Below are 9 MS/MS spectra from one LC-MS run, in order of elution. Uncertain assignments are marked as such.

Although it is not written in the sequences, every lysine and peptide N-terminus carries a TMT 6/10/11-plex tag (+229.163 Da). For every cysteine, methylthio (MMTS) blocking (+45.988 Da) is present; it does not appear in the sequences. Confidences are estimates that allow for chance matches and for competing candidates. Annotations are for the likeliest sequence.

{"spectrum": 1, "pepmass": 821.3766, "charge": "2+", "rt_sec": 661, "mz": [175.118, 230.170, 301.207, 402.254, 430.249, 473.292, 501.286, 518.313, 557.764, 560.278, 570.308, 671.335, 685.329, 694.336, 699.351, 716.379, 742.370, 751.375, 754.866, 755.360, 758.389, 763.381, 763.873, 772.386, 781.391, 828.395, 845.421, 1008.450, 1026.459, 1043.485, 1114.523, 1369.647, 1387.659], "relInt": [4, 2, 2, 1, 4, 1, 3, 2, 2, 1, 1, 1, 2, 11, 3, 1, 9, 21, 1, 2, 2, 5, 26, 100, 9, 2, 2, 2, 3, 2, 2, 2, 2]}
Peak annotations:
772.386  prec-H3PO4++
430.249  b_2
175.118  y_1
699.351  b_5-H3PO4
501.286  b_3
685.329  b_10-H3PO4++
828.395  b_6-H3PO4
230.170  tag ion
557.764  y_9-H3PO4++
845.421  y_6
1114.523  y_9-H3PO4
1369.647  b_10-H3PO4
301.207  b_1
1043.485  y_8-H3PO4
473.292  a_3
560.278  y_4
570.308  b_4-H3PO4
716.379  y_5
402.254  a_2
Top candidate: AEAS(ph)EERQQER
Chance of being right: 0.99
Chemical formula: C59[13C]4H106N20[15N]O28P
Protein: Isoform 2 of Sarcalumenin (Srl, Q7TQ48-1)

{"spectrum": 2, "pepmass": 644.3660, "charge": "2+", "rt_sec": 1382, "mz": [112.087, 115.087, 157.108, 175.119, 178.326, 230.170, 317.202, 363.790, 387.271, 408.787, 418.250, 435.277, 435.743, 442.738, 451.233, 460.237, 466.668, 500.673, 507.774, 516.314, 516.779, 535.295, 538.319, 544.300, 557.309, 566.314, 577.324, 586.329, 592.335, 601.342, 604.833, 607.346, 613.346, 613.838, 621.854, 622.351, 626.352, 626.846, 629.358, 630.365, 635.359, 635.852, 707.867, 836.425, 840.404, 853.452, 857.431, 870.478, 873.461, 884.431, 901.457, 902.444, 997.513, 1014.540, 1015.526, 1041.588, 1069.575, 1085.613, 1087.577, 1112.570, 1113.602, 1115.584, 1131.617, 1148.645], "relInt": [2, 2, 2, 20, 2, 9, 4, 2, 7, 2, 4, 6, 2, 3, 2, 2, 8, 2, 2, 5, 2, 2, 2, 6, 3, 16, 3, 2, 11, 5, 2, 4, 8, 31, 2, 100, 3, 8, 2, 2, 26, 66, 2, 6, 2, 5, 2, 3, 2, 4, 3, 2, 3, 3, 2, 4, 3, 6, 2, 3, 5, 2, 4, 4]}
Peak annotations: no assignments
Top candidate: no peptide assigned

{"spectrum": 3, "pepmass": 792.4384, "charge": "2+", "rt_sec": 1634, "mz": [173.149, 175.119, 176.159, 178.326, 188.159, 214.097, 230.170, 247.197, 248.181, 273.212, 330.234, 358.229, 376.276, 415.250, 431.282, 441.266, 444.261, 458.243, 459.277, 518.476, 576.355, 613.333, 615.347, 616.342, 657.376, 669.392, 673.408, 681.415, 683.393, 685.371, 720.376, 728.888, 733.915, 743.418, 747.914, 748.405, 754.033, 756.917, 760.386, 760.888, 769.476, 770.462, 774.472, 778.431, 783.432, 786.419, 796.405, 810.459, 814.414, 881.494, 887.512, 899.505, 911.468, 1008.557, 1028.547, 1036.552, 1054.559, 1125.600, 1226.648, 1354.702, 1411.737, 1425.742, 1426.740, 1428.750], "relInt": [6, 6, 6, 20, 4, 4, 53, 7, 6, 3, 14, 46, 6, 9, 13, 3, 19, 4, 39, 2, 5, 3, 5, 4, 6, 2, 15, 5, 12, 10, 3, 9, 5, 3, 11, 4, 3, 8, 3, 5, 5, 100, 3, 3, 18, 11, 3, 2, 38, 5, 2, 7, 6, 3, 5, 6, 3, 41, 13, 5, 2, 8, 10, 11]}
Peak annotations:
770.462  y_5
230.170  tag ion
358.229  b_1
1125.600  y_8
459.277  b_2
814.414  b_5
783.432  prec-H2O++
673.408  y_4
330.234  a_1
1226.648  y_9
431.282  a_2
683.393  b_8++
786.419  a_5
747.914  b_9++
685.371  b_4
899.505  y_6
911.468  b_6
657.376  a_4
1028.547  y_7
681.415  internal EPPK
576.355  y_3
881.494  y_6-H2O
441.266  b_2-H2O
796.405  b_5-H2O
Top candidate: QTPEEPPKEA
Chance of being right: 0.99
Chemical formula: C64[13C]8H116N14[15N]2O23
Protein: Myosin-binding protein C, fast-type (Mybpc2, Q5XKE0)

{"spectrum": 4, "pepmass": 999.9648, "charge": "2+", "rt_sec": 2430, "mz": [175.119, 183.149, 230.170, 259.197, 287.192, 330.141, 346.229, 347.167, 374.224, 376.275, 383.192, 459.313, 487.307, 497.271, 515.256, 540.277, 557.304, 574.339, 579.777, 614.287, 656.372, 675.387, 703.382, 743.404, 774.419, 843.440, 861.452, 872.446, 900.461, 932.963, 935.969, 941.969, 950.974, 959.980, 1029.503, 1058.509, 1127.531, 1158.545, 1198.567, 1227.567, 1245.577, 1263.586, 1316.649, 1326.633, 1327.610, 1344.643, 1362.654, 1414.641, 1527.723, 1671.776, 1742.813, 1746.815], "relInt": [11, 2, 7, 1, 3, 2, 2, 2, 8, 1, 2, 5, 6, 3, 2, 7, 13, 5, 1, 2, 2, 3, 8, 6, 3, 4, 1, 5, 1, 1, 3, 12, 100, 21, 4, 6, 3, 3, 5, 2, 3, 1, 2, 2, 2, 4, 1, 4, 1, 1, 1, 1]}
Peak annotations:
950.974  prec-H3PO4++
557.304  y_5
175.119  y_1
374.224  b_2
703.382  b_5
230.170  tag ion
540.277  y_5-NH3
487.307  b_3
743.404  y_7
1058.509  y_10
459.313  a_3
574.339  b_4
1198.567  y_12-H3PO4
872.446  y_8
843.440  b_7-H3PO4
1344.643  b_12-H3PO4
1029.503  b_9-H3PO4
1414.641  y_14-H3PO4
1245.577  b_11-H3PO4
774.419  b_6
1158.545  b_10-H3PO4
287.192  b_1
675.387  a_5
1127.531  y_11-H3PO4
346.229  a_2
656.372  y_6
383.192  internal PLGD
330.141  y_3-NH3
347.167  y_3
1327.610  y_13-H3PO4
259.197  a_1
900.461  b_8-H3PO4
1527.723  y_15-H3PO4
Top candidate: GSISEAS(ph)GEESVPLGDR
Chance of being right: 0.99
Chemical formula: C76[13C]4H133N21[15N]O35P
Protein: Junctional sarcoplasmic reticulum protein 1 (Jsrp1, Q3MI48)

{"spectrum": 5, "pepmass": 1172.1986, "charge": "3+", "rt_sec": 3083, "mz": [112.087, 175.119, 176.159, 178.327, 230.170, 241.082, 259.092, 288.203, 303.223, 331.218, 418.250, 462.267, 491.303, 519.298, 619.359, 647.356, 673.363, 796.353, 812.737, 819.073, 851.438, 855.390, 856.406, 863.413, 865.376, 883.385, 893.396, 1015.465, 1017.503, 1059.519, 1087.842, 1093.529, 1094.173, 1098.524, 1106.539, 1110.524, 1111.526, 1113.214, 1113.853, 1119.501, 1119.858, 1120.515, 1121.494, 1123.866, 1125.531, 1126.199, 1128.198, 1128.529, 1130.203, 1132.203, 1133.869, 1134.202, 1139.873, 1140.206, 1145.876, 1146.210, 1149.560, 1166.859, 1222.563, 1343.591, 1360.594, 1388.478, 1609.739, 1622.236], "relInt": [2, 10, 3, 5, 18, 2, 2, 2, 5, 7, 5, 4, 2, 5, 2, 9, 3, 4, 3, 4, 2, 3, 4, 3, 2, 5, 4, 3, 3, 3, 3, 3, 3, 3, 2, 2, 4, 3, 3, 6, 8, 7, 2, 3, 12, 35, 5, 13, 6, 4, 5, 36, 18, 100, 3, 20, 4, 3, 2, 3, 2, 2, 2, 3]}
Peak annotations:
230.170  tag ion
175.119  y_1
647.356  b_4
331.218  b_1
1119.501  y_10
883.385  b_6
418.250  b_2
519.298  b_3
303.223  a_1
893.396  y_8
1149.560  b_20-H3PO4++
462.267  y_4
796.353  b_5
1093.529  b_8
673.363  y_6
855.390  a_6
491.303  a_3
288.203  y_2
619.359  a_4
1222.563  b_9
1360.594  y_13
112.087  Imm-R-NH3
865.376  b_6-H2O
Top candidate: TSTQCSPLES(ph)TGTRPPRPGSPQ(deam)ACPNSSLR
Chance of being right: 0.85
Alternative assignments: anything else, probability 0.15
Chemical formula: C136[13C]4H234N42[15N]O52PS4
Protein: Proline rich basic protein 1 (Prob1, A0A087WR45)

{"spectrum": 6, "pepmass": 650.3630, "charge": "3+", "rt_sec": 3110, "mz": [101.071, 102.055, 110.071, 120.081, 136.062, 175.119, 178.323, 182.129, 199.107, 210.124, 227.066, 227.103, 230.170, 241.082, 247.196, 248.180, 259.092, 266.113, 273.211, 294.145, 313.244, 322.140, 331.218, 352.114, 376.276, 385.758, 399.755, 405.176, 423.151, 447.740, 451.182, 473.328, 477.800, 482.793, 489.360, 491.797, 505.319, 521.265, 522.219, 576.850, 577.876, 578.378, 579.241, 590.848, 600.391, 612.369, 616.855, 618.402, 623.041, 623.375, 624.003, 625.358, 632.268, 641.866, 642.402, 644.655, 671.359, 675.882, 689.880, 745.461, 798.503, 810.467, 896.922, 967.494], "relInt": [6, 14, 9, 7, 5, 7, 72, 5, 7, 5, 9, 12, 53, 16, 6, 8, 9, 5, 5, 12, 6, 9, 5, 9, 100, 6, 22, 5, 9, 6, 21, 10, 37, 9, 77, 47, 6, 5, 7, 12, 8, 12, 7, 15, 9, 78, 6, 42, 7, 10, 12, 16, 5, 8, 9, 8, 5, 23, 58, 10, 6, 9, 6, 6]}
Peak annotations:
376.276  y_1
489.360  y_2
230.170  tag ion
491.797  b_7++
618.402  y_3
399.755  b_5++
590.848  b_9++
102.055  Imm-E
600.391  y_3-H2O
482.793  b_7-H2O++
642.402  b_4
798.503  b_5
Top candidate: GELLRPSPTCEIK as its M+2 isotope
Chance of being right: 0.99
Chemical formula: C79[13C]8H149N19[15N]2O24S2
Protein: Titin (Ttn, A2ASS6)

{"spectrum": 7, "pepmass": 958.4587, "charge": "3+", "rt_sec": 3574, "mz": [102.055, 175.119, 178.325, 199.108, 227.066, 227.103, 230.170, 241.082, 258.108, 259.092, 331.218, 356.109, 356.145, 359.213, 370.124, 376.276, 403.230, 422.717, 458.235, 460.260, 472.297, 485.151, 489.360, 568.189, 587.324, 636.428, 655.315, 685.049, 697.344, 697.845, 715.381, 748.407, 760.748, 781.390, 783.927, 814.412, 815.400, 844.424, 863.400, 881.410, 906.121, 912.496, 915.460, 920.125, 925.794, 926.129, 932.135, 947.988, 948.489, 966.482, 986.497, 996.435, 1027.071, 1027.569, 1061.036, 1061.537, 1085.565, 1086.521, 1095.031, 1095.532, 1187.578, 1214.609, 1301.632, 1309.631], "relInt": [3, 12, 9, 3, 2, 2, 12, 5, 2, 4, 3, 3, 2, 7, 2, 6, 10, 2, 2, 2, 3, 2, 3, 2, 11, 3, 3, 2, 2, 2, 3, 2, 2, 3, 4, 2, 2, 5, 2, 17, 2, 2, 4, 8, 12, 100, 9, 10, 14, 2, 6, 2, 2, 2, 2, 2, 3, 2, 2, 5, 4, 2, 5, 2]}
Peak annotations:
881.410  y_7
948.489  b_15-H3PO4++ isotope
175.119  y_1
925.794  prec-H3PO4+++
230.170  tag ion
587.324  b_3
403.230  y_3
947.988  b_15-H3PO4++
359.213  b_1
986.497  b_7
1095.532  y_19-H3PO4++ isotope
844.424  b_5
915.460  b_6
655.315  y_5
781.390  y_13-H3PO4++
715.381  b_4
331.218  a_1
102.055  Imm-E
1085.565  b_8
472.297  b_2
1061.537  b_17-H3PO4++ isotope
1214.609  b_9
1095.031  y_19-H3PO4++
863.400  y_7-H2O
966.482  y_17-H3PO4++
697.845  y_11++ isotope
996.435  y_8
697.344  y_11++
1061.036  b_17-H3PO4++
Top candidate: EIDQEAAVEVS(ph)QLRDPQ(deam)HDLDR
Chance of being right: 0.90
Chemical formula: C114[13C]4H191N33[15N]O47P
Protein: Cytochrome b-c1 complex subunit Rieske, mitochondrial (Uqcrfs1, Q9CR68)

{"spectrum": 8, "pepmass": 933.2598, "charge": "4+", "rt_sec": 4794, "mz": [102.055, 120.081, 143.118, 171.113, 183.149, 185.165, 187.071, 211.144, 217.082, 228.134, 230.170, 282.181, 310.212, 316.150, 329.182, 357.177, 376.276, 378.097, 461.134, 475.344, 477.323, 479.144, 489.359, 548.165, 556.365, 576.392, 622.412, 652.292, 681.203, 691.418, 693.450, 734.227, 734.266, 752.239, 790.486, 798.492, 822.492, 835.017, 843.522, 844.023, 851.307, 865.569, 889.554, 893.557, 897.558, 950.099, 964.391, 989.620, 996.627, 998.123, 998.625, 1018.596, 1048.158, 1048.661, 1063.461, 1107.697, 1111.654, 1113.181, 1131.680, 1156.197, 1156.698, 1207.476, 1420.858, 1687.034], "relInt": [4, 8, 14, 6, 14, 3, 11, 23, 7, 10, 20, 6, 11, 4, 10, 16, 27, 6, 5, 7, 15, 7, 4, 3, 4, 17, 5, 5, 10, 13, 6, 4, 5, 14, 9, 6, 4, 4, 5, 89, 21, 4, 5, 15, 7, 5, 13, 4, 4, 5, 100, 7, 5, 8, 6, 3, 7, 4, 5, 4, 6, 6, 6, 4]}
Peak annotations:
998.625  y_14++
844.023  y_11++
376.276  y_1
211.144  internal PL
230.170  tag ion
576.392  y_3
477.323  y_2
893.557  y_12++
143.118  internal AV-CO
183.149  internal PL-CO
691.418  y_4
187.071  internal DA
310.212  internal VPL
790.486  y_5
1048.661  y_15++ isotope
1018.596  y_7
217.082  internal SE
897.558  internal PTKLEV
1156.698  y_17++ isotope
798.492  internal PTKLE
171.113  internal AV
1048.158  y_15++
889.554  y_6
950.099  y_13++
1131.680  y_8
102.055  Imm-E
1156.197  y_17++
835.017  y_11-H2O++
316.150  internal VSE
1687.034  y_11
865.569  internal PLVPTK
556.365  internal PTK
989.620  y_14-H2O++
Top candidate: EPCETSDAVLVSEVPLVPTKLEVVDVTK
Chance of being right: 0.99
Chemical formula: C157[13C]12H284N33[15N]3O52S2
Protein: Titin (Ttn, A2ASS6)

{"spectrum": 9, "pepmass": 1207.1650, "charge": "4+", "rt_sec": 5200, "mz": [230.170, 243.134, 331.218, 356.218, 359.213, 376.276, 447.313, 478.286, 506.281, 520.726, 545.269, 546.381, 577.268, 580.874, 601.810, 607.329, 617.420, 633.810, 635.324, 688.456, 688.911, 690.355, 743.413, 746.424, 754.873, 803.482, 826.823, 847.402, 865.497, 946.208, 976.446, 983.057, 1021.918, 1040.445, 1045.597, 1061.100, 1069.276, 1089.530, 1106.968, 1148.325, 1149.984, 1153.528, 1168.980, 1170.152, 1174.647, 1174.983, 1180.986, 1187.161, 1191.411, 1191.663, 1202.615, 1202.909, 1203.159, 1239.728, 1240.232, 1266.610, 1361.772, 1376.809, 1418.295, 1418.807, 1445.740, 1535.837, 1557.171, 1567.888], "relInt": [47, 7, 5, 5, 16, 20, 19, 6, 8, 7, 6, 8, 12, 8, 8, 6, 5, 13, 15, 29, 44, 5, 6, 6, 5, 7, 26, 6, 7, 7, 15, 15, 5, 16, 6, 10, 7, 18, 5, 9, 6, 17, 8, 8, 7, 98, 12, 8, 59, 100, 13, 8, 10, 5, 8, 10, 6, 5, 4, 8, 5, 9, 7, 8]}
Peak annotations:
230.170  tag ion
688.911  y_9++
688.456  y_5
826.823  y_18+++
376.276  y_1
447.313  y_2
1089.530  b_7-CH4SO
1153.528  b_7
1040.445  b_6
359.213  b_1
976.446  b_6-CH4SO
983.057  y_15++
635.324  b_3
1202.615  b_8-CH4SO
1203.159  prec-NH3++++ isotope
1061.100  y_17++
1266.610  b_8
1240.232  y_18++ isotope
1418.807  y_21++ isotope
580.874  y_7++
1202.909  prec-NH3++++
546.381  y_3
506.281  b_2
803.482  y_6
478.286  a_2
607.329  a_3
847.402  b_5-CH4SO
746.424  y_10++
1361.772  y_20++
1376.809  y_9
617.420  y_4
1239.728  y_18++
356.218  internal ELI
331.218  a_1
1418.295  y_21++
Top candidate: Q(deam)FEM(ox)EELILELAAQVLEDKGVGFGLVDSEKDAAVAK
Chance of being right: 0.99
Chemical formula: C205[13C]16H358N44[15N]4O68S
Protein: Calsequestrin-1 (Casq1, O09165)

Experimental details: Organism of origin: Mus musculus. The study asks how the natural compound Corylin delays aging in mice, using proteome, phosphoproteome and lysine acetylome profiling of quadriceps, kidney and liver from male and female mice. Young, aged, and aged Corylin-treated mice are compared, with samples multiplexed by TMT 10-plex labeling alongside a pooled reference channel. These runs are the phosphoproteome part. Sample conditions: strain: C57BL/6J; material: quadriceps muscle; extract: TiO2 phosphopeptide enrichment (acetyl-lysine flow-through); sex: male; mixed groups: young, aged, aged + Corylin, pooled reference. Enzyme: trypsin. Recorded on Orbitrap Fusion Lumos.